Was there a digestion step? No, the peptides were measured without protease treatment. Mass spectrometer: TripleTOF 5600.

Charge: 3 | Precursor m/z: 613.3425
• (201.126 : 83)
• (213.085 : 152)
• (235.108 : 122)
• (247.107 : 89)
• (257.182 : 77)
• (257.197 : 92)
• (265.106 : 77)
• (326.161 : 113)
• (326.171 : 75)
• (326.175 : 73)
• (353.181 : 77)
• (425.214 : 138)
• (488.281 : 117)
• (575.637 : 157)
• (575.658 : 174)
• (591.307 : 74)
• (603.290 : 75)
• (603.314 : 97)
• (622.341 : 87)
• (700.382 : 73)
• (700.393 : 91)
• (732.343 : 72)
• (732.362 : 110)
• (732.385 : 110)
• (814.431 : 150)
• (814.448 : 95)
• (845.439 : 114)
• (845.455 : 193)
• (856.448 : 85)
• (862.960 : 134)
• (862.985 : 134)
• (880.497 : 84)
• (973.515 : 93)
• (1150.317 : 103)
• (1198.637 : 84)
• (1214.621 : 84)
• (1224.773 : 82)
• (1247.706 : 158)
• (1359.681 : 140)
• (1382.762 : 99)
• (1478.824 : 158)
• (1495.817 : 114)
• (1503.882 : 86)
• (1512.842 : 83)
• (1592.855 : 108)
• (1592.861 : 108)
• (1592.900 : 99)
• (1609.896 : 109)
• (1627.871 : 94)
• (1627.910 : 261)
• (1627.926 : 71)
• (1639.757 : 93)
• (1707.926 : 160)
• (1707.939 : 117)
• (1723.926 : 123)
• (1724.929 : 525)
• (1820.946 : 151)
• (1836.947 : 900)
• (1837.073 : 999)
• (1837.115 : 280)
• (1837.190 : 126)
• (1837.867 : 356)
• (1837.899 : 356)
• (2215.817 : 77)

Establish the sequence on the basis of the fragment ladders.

The neutral mass of the precursor (m/z 613.3425, 3+) is 1837.006 Da.

y ladder, read from the C-terminal end, beginning with water plus a proton (19.018):
y2 247.107: +228.089 = tentatively M + P, or N + N, order unknown
y4 488.281: +241.174 = tentatively K + L/I, order unknown
y5 603.314: +115.033 = D
y6 732.343: +129.029 = E
y7 845.439: +113.096 = L/I
y8 973.515: +128.076 = Q
y? 1512.842: +539.327 = an unassigned stretch
y? 1627.871: +115.029 = D
y? 1724.929: +97.058 = P
Beyond the last y ion, up to the whole peptide (MH+): 113.08 = L/I

The b series is read from the N-terminus and starts from a proton (1.007):
b? 326.171: +325.164 = an unassigned stretch
b? 1478.824: +1152.653 = an unassigned stretch
Subtract the last b ion from the whole peptide (MH+, less water): 341.18 = an unassigned stretch

Given the precursor mass, the b ion at 1478.824 and the y ion at 488.281 break bonds that are 128.08 apart: K
Given the precursor mass, the b ion at 1478.824 and the y ion at 247.107 break bonds that are 113.09 apart: L/I

So far the sequence reads LPD[gap 539.327]QLEDKL[gap 228.089], with masses in place of the unread parts. Mass does not tell L from I, so L stands for either.

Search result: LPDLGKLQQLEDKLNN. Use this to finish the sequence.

The gap of 539.327 is LGKLQ, calculated 539.343.
The gap of 228.089 is NN, calculated 228.086.
Total: 1836.995 Da calculated, 1837.006 Da from the precursor.

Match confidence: very high, 99%
Fragment assignments: 247.107 y2, 488.281 y4, 603.314 y5, 732.343 y6, 845.439 y7, 973.515 y8, 1214.621 y10, 700.382 y12²⁺, 1512.842 y13, 1627.871 y14, 814.431 y14²⁺, 1724.929 y15, 862.960 y15²⁺, 575.637 y15³⁺, 326.171 b3, 1478.824 b13, 1382.762 y12-NH3, 1495.817 y13-NH3, 1609.896 y14-H2O, 1707.926 y15-NH3